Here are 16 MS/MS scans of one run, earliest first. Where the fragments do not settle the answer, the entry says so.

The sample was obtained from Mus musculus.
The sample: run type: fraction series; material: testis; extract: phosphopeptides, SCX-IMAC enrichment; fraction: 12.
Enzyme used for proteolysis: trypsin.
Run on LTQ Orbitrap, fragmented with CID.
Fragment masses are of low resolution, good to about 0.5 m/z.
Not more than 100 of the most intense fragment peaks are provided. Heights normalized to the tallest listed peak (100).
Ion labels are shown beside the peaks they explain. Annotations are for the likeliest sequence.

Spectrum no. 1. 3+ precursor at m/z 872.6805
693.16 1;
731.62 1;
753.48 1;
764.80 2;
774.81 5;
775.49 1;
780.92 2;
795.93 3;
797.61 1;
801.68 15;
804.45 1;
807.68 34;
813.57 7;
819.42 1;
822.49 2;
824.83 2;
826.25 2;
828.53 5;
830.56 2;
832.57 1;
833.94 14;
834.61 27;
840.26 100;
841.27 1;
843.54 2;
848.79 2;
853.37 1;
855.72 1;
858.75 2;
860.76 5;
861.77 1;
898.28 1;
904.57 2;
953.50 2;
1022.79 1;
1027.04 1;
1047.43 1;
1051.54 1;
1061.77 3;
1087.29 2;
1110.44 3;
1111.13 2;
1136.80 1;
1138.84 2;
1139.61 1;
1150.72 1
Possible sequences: no peptide assigned

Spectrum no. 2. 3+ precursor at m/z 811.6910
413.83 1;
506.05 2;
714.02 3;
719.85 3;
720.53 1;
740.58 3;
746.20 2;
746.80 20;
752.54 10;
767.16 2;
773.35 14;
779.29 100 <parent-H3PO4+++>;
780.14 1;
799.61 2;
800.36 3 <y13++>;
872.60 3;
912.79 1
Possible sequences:
#1 RGASAS(ph)PQGRQS(ph)PS(ph)PSTRPIR [20%]
#2 RGAS(ph)AS(ph)PQGRQS(ph)PSPSTRPIR [10%]
#3 RGAS(ph)AS(ph)PQGRQSPS(ph)PSTRPIR [10%]
#4 RGAS(ph)ASPQGRQS(ph)PS(ph)PSTRPIR [5%]
Positional isomers that this scan does not fully resolve.

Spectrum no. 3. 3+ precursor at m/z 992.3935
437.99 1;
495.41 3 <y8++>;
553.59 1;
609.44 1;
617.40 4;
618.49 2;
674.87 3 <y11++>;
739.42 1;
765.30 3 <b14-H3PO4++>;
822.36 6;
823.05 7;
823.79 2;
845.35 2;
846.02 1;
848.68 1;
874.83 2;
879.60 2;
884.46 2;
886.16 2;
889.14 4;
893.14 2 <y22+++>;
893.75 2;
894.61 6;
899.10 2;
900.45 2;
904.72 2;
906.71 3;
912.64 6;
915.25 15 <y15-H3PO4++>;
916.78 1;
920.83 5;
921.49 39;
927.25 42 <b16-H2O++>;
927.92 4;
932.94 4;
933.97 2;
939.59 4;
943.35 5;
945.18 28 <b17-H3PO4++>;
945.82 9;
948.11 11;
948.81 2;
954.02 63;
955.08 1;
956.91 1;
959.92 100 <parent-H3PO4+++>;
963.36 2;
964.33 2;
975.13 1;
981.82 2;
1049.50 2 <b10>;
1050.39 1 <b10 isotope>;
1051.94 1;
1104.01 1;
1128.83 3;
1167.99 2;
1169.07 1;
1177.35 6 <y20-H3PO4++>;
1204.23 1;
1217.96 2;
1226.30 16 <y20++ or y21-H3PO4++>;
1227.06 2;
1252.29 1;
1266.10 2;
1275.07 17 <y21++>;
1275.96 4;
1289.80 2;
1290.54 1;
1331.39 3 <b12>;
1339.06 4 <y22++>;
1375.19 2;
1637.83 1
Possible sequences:
#1 NLAKPGVTS(ph)TS(ph)DS(ph)EDEDDQEGEKKR [25%]
#2 NLAKPGVT(ph)STS(ph)DS(ph)EDEDDQEGEKKR [20%]
#3 NLAKPGVTST(ph)S(ph)DS(ph)EDEDDQEGEKKR [10%]
#4 NLAKPGVT(ph)S(ph)TSDS(ph)EDEDDQEGEKKR [10%]
Positional isomers that this scan does not fully resolve.

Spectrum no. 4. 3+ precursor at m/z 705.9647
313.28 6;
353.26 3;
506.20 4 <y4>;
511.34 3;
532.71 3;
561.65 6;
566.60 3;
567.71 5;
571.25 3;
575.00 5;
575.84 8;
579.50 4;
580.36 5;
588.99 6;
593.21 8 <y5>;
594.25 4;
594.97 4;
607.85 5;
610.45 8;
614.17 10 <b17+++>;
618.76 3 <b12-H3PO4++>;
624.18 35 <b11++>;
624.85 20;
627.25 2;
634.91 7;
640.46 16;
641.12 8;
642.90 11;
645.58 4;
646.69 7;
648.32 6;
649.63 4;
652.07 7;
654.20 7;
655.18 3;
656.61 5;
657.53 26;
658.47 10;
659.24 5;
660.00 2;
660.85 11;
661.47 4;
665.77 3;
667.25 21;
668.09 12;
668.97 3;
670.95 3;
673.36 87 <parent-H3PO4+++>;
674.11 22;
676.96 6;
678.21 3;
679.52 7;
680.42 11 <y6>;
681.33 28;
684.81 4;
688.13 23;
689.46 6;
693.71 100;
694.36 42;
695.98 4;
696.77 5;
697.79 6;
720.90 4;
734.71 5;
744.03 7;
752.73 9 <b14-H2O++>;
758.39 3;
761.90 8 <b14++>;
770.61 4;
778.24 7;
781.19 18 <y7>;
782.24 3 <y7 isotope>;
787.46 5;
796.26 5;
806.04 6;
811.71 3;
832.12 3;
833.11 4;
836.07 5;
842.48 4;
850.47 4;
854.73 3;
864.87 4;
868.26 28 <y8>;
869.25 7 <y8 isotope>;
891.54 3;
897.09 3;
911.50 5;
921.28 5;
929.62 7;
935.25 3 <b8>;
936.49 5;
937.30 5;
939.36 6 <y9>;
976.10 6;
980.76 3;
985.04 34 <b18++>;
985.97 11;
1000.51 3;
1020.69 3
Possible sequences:
#1 DGHAT(ph)DEEKLASTSSC(cam)AQK at M+1 [99%]
Elemental formula: C80H132N25O38PS; Order not fixed by the main ion series: D1-E8, K9-L10, C16-A17

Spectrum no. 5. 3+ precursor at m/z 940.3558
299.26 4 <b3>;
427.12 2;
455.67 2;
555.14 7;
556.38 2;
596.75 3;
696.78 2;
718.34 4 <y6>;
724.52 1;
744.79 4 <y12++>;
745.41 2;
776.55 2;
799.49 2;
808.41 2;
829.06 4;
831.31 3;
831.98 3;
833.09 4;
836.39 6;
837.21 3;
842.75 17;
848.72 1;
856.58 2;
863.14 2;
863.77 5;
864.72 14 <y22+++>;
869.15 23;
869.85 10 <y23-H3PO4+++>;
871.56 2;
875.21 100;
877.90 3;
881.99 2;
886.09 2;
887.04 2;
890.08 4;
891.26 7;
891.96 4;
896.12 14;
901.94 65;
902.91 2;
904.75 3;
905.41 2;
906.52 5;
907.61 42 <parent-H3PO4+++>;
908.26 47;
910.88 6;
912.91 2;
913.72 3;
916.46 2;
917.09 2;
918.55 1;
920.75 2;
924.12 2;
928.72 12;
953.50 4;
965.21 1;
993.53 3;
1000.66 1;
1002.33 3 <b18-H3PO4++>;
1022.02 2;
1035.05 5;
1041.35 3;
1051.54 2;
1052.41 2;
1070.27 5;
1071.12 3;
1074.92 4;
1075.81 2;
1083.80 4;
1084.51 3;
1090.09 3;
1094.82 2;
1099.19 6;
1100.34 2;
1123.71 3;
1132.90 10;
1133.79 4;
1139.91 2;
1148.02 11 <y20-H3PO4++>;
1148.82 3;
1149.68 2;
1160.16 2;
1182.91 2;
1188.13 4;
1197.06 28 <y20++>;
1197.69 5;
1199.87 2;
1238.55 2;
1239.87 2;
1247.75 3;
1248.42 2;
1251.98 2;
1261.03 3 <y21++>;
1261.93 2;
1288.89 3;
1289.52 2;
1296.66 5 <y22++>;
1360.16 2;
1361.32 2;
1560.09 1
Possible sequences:
#1 NLAKPGVTS(ph)TS(ph)DS(ph)EDEDDQEGEKK [40%]
#2 NLAKPGVT(ph)STS(ph)DS(ph)EDEDDQEGEKK [20%]
#3 NLAKPGVTST(ph)S(ph)DS(ph)EDEDDQEGEKK [10%]
#4 NLAKPGVT(ph)S(ph)TSDS(ph)EDEDDQEGEKK [10%]
Positional isomers that this scan does not fully resolve.

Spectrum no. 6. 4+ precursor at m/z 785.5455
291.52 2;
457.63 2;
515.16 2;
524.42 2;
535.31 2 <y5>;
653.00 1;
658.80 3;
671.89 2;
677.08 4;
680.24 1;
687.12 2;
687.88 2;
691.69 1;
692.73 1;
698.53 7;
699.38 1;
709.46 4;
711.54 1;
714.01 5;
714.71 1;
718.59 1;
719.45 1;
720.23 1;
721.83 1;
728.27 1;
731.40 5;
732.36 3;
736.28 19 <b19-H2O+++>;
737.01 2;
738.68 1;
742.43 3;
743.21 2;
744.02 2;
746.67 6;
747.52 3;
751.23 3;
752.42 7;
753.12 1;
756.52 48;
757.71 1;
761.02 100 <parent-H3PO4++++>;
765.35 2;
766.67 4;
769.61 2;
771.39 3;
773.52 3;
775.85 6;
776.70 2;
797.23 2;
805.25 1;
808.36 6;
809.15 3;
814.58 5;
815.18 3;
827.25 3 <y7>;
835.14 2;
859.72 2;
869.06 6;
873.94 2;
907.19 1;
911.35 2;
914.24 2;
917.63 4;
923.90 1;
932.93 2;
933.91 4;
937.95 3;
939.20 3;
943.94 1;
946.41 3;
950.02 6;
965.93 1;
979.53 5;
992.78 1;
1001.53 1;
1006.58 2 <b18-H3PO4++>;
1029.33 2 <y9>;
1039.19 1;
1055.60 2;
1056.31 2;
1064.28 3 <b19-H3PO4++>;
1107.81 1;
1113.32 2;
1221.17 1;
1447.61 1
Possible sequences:
#1 ANEGKKET(ph)WDTAEEDS(ph)GTDSEYDESGK at M+1 [55%]
#2 ANEGKKETWDT(ph)AEEDS(ph)GTDSEYDESGK at M+1 [25%]
#3 ANEGKKET(ph)WDT(ph)AEEDSGTDSEYDESGK at M+1 [5%]
#4 ANEGKKET(ph)WDTAEEDSGT(ph)DSEYDESGK at M+1 [5%]
Positional isomers that this scan does not fully resolve.

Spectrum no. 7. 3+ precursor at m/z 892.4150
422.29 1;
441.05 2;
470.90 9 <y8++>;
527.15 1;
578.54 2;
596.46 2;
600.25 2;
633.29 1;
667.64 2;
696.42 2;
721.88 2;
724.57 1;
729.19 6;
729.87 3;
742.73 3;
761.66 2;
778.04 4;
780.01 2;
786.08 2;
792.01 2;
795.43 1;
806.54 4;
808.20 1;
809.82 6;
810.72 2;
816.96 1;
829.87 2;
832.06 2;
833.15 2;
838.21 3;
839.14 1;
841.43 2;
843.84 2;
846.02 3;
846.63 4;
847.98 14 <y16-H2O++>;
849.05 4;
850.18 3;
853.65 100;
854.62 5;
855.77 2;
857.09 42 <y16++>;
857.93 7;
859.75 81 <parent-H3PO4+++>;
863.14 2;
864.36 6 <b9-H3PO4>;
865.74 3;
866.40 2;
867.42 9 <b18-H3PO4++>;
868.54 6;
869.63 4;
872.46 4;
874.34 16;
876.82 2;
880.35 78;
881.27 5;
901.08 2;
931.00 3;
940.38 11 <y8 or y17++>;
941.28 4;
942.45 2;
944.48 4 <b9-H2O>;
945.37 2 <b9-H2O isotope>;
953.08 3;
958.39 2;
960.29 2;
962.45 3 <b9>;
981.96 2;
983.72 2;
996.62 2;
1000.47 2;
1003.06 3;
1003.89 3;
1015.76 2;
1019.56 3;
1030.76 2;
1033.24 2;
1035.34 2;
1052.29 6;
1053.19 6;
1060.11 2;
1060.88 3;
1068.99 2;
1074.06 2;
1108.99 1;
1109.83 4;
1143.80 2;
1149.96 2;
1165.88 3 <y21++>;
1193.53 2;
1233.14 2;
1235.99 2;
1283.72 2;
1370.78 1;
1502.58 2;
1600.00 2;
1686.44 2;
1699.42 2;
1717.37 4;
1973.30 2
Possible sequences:
#1 EGASLLSHS(ph)PGTSSQSQPC(cam)SPKPVR at M+1 [80%]
#2 EGASLLS(ph)HSPGTSSQSQPC(cam)SPKPVR at M+1 [15%]
Positional isomers that this scan does not fully resolve.

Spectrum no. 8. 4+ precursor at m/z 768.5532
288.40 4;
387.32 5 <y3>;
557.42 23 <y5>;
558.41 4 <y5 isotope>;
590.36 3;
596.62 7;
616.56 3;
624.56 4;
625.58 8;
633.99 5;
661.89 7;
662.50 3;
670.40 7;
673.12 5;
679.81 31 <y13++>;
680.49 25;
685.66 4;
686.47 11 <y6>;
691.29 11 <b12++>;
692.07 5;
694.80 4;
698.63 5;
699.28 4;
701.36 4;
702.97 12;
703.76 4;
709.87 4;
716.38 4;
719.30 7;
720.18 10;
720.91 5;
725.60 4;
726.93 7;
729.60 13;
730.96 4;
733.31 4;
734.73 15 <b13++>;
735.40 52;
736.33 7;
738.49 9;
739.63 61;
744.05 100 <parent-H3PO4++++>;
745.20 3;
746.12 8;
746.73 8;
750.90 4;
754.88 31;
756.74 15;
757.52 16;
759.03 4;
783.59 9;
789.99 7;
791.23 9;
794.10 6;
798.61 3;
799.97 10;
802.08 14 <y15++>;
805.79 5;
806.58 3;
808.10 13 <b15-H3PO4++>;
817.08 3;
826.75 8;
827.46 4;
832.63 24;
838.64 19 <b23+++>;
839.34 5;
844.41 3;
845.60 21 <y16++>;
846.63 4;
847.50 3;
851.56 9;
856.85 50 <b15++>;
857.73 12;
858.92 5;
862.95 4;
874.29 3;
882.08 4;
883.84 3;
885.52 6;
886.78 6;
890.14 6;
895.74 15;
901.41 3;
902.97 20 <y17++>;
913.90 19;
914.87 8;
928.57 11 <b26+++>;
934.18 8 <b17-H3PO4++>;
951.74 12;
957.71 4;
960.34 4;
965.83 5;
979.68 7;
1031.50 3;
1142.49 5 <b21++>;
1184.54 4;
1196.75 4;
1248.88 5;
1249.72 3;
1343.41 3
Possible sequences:
#1 AHDEEDDS(ph)DGDDSEDPRGSSSTEGLVLR at M+1 [75%]
#2 AHEEDDDS(ph)DGDDSEDPRGSSSTEGLVLR at M+1 [20%]
The evidence is split between these peptides.

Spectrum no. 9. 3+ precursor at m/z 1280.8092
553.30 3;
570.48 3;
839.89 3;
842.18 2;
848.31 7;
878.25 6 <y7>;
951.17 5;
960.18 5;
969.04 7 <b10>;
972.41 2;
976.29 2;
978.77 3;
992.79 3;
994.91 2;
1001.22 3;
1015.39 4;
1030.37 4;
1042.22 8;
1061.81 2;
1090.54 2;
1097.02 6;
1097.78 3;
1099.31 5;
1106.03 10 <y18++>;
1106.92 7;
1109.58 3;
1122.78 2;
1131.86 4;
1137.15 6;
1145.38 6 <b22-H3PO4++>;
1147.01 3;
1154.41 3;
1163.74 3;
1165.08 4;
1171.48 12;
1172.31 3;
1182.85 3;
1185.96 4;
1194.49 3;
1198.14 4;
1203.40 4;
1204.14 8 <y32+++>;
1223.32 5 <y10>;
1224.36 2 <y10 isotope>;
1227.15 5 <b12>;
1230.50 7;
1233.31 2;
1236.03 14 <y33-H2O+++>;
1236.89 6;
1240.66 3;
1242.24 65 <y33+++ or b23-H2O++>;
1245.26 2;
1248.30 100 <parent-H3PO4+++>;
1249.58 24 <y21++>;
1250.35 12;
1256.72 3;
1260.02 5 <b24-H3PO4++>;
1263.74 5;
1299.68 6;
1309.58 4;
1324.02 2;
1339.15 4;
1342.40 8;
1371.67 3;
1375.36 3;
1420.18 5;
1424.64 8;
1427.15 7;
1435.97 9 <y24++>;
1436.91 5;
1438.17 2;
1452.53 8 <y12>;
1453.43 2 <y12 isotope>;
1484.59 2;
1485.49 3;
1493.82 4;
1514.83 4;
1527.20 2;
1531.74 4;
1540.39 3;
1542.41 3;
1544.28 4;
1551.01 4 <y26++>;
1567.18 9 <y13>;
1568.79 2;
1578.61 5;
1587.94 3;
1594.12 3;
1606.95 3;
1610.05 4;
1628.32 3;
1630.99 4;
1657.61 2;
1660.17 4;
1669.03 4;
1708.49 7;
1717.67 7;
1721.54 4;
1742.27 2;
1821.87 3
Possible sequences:
#1 DDAGAGT(ph)ADDEEDGDDEKEEKDNDDDDEENVFLK at M+1 [90%]
#2 DDAGAGT(ph)ADDEEDGDDEKEEKDN(deam)DDDDEENVFLK [5%]
The extra dalton could be deamidation or an isotope peak.
Elemental formula: C148H220N39O79P; Order not fixed by the main ion series: A3-A8, G14-D16, E17-K21, N23-D24, E28-K34

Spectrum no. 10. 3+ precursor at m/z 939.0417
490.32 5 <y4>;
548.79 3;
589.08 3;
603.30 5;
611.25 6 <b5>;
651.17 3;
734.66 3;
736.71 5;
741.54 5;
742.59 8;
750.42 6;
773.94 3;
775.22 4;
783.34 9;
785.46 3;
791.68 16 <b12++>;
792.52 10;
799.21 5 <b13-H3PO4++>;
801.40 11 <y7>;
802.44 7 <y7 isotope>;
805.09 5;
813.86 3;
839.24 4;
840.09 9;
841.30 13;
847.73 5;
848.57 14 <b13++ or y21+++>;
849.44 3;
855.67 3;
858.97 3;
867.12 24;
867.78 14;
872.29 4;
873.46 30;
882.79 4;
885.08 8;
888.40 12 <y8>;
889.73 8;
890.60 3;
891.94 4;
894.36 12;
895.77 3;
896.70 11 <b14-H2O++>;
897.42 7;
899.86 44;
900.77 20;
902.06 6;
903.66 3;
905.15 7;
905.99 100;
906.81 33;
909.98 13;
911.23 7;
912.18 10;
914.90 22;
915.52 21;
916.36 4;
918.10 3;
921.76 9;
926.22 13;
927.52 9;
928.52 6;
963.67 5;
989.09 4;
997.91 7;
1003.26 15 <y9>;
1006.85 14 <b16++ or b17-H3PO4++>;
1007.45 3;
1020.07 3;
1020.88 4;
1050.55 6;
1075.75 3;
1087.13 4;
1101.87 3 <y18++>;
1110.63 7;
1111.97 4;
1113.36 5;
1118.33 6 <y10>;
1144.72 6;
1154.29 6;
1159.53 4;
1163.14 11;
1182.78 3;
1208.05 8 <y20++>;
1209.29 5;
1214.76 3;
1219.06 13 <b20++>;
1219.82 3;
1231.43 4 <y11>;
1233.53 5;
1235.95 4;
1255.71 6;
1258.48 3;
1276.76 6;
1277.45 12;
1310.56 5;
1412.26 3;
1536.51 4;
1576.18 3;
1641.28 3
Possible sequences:
#1 NRKPDYSS(ph)S(ph)EEELDDSPDVLDSR at M+2 [30%]
#2 NRKPDYS(ph)SS(ph)EEELDDSPDVLDSR at M+2 [25%]
#3 NRKPDYS(ph)S(ph)SEEELDDSPDVLDSR at M+2 [25%]
#4 NRKPDY(ph)S(ph)SSEEELDDSPDVLDSR at M+2 [5%]
Positional isomers that this scan does not fully resolve.

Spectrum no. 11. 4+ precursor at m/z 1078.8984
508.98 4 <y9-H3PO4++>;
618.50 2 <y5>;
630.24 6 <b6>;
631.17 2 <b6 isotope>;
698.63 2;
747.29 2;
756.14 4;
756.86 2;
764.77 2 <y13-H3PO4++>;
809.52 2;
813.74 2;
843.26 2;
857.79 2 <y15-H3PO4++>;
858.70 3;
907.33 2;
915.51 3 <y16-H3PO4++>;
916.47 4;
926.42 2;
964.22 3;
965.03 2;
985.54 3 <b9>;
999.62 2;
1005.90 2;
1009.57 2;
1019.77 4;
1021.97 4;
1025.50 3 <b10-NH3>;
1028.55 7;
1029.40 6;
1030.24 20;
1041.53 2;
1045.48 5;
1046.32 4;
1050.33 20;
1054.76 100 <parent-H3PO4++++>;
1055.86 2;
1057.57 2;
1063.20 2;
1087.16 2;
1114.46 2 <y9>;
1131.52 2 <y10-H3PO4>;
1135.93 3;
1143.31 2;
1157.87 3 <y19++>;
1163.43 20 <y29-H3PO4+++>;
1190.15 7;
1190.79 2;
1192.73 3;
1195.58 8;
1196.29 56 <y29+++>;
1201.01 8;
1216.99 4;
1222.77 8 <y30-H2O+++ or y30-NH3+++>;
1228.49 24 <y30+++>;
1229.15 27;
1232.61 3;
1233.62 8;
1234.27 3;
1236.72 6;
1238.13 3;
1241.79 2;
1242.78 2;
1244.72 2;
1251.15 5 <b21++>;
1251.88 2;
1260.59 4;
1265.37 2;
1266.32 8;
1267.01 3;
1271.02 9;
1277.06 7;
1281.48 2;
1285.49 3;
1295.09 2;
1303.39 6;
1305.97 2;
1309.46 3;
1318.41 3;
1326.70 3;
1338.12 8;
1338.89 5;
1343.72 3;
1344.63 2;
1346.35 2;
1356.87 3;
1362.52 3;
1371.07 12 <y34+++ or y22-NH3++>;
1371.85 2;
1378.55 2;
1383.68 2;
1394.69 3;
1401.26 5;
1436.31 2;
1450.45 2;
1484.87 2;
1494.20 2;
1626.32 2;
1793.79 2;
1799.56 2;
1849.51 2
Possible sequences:
#1 MAGQEIPEEGREVEEFS(ph)EEEDADDS(ph)DDS(ph)EAEKQSQK [70%]
#2 MAGQEIPEEGREVEEFS(ph)EEEDADDS(ph)DDSEAEKQS(ph)QK [20%]
Positional isomers that this scan does not fully resolve.

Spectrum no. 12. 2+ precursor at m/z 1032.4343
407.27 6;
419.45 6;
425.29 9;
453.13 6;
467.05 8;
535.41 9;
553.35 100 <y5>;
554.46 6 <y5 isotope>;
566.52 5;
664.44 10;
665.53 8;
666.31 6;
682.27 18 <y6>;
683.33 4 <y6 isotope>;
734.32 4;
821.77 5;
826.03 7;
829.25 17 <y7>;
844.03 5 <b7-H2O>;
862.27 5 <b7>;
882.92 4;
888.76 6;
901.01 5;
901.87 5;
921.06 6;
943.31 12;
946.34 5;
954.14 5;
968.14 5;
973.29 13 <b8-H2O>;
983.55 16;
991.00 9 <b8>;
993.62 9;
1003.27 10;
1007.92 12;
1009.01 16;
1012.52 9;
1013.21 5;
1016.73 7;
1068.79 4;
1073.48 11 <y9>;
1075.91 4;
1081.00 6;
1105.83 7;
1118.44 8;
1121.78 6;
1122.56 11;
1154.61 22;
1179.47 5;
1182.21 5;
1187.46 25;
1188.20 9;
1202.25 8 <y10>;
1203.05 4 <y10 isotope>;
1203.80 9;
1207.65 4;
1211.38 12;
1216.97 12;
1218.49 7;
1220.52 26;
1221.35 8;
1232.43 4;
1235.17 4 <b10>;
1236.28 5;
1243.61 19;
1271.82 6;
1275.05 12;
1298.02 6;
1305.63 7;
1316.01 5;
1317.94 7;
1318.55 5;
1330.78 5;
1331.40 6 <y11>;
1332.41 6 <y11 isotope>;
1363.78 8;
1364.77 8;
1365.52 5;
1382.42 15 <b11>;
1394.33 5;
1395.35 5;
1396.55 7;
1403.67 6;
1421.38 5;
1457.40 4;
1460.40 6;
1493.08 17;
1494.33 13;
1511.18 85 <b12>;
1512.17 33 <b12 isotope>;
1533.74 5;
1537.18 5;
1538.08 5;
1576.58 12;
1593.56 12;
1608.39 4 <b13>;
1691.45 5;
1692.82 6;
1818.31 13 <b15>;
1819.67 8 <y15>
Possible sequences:
#1 EDEDDEEEDEFEPPIVK [90%]
Elemental formula: C87H126N18O40; Order not fixed by the main ion series: E1-D2, E3-E6, D9-E10, P14-I15, V16-K17

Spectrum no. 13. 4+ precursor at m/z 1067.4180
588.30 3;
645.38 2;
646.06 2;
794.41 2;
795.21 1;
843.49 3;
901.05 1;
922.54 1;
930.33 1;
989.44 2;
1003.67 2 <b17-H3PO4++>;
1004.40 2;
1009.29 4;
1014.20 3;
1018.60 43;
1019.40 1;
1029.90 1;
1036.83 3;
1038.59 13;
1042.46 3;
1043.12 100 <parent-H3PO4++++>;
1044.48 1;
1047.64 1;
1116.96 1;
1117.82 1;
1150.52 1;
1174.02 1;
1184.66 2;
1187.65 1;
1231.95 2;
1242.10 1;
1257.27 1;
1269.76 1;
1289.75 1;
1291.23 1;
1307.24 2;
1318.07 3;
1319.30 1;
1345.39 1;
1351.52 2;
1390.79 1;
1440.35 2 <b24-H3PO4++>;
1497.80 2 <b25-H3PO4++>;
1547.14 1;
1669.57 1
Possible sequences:
#1 S(ph)QMLMGHLEDQDEVLHC(cam)QFSDNS(ph)DDEDSEGQEKPR at M+1 [55%]
#2 SQMLMGHLEDQDEVLHC(cam)QFS(ph)DNS(ph)DDEDSEGQEKPR at M+1 [10%]
#3 S(ph)QMLMGHLEDQDEVLHC(cam)QFS(ph)DNSDDEDSEGQEKPR at M+1 [10%]
#4 S(ph)QMLMGHLEDQDEVLHC(cam)QFSDNSDDEDS(ph)EGQEKPR at M+1 [5%]
Positional isomers that this scan does not fully resolve.

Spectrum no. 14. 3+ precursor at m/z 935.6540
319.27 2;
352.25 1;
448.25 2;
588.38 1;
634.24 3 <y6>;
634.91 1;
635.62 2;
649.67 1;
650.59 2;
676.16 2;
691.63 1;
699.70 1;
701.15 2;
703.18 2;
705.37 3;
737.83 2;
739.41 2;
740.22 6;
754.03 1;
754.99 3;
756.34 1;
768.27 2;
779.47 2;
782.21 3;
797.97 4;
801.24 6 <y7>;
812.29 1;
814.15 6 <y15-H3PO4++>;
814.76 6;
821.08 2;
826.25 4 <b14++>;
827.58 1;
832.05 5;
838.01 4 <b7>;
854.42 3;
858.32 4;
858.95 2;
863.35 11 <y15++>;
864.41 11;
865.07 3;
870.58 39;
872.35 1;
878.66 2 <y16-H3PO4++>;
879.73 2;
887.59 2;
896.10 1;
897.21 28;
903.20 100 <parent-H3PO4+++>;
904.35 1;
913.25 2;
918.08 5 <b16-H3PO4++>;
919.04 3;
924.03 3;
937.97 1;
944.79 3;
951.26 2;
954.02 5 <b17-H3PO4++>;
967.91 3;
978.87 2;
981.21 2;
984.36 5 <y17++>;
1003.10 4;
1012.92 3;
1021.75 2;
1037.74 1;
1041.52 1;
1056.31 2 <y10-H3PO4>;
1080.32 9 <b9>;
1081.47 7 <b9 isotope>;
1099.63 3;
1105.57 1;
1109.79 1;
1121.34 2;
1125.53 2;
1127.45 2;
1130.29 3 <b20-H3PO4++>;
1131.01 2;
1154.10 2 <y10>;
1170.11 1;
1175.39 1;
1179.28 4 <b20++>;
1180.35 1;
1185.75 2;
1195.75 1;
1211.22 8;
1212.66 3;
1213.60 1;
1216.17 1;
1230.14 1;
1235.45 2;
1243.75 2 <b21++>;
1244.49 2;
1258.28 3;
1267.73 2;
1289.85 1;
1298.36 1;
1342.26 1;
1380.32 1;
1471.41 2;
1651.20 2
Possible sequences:
#1 IHDLEDDLEMSS(ph)DAS(ph)DAS(ph)GEEGSR [75%]
#2 IHDLEDDLEMS(ph)SDAS(ph)DAS(ph)GEEGSR [20%]
Positional isomers that this scan does not fully resolve.

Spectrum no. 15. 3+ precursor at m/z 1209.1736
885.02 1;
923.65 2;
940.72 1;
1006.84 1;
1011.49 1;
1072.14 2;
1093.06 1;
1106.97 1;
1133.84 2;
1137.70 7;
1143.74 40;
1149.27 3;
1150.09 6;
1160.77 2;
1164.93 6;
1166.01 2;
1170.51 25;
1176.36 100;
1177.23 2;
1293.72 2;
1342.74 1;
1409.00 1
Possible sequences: no reliable match

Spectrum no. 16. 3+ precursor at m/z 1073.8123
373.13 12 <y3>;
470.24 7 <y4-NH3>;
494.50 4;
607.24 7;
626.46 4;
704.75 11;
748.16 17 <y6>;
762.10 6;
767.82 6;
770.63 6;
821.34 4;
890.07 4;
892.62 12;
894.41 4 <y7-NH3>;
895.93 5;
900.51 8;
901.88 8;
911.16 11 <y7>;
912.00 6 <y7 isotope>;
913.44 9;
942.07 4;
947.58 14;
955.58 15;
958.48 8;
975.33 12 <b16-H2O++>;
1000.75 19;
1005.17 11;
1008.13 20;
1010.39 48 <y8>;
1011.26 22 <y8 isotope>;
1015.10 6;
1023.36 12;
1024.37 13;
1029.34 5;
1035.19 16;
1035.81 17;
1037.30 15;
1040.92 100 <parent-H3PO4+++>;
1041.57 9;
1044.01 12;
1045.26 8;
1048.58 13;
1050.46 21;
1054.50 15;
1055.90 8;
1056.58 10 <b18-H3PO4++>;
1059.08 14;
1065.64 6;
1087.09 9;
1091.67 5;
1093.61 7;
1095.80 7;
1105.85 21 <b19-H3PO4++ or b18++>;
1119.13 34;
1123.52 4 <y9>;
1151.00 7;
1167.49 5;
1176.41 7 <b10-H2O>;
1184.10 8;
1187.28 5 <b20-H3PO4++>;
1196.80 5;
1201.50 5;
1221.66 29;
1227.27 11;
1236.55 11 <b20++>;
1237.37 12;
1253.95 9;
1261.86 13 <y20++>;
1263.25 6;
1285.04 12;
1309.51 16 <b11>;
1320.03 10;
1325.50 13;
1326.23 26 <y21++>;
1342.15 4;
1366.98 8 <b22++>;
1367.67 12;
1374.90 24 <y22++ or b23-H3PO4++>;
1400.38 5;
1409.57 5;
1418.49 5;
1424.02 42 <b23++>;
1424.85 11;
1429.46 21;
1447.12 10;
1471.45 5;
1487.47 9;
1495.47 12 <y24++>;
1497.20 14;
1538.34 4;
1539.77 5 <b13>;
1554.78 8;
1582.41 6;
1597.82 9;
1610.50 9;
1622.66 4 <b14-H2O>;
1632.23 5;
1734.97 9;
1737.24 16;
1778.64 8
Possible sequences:
#1 TKLEPEPHFDDMVTC(cam)S(ph)Q(deam)IVYNFNPEK [45%]
#2 TKLEPEPHFDDMVTC(cam)S(ph)QIVYNFNPEK at M+1 [35%]
The extra dalton could be deamidation or an isotope peak.